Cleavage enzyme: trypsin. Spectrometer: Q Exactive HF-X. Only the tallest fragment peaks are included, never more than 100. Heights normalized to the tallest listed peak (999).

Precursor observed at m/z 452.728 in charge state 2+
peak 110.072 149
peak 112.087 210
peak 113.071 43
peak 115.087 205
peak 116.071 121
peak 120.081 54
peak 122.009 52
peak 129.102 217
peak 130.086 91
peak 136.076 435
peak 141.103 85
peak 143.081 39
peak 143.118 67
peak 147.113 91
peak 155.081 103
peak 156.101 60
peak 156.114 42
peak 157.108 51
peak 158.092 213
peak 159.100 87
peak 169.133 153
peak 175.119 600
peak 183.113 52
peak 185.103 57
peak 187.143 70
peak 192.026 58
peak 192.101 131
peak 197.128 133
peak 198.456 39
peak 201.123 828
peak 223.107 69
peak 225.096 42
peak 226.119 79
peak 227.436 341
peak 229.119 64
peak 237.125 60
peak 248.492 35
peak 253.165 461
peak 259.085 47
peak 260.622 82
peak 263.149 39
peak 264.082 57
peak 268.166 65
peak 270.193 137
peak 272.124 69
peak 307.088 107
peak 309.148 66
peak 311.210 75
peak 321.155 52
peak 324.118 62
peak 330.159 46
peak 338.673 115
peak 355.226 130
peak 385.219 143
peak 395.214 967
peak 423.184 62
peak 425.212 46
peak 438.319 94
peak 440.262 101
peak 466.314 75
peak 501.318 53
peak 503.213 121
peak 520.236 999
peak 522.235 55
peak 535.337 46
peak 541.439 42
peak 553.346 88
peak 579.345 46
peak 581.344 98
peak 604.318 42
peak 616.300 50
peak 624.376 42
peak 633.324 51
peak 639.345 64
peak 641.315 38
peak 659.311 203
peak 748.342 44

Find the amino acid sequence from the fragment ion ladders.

The precursor ion at m/z 452.728 carries charge 2+, so its neutral mass is 903.441 Da.

For the y series, read from the C-terminus and start from water plus a proton (19.018):
y1 175.119: +156.101 = R
y2 324.118: +148.999 = C(+45.99)
y3 423.184: +99.066 = V
y4 520.236: +97.052 = P
Subtracting the last y ion from MH+: 384.21 = residues not identified by this step

From the N-terminus, the b series, with one proton (1.007) as its origin:
b2 229.119: +228.112 = perhaps D + L/I, or E + V, or M + P (order unknown)
b3 385.219: +156.100 = R
b5 581.344: +196.125 = perhaps P + V (order unknown)
Gap from the last b ion to MH+ - H2O: 305.09 = perhaps C(+45.99) + R (order unknown)

Partial sequence: <228.112>RPVC(mmts)R.

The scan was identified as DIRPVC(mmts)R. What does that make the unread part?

228.112: DI, 228.111 by calculation
The whole peptide comes to 903.442 Da, against 903.441 measured.

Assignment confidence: 99%
Fragment assignments: 112.087 R-NH3 immonium; 157.108 y1-H2O; 158.092 y1-NH3; 169.133 PV-CO internal; 175.119 y1; 197.128 PV internal; 201.123 a2; 229.119 b2; 260.622 y4++; 270.193 IR internal; 307.088 y2-NH3; 324.118 y2; 330.159 y5-NH3++; 338.673 y5++; 385.219 b3; 395.214 y6++; 423.184 y3; 466.314 IRPV internal; 503.213 y4-NH3; 520.236 y4; 553.346 a5; 581.344 b5; 659.311 y5-NH3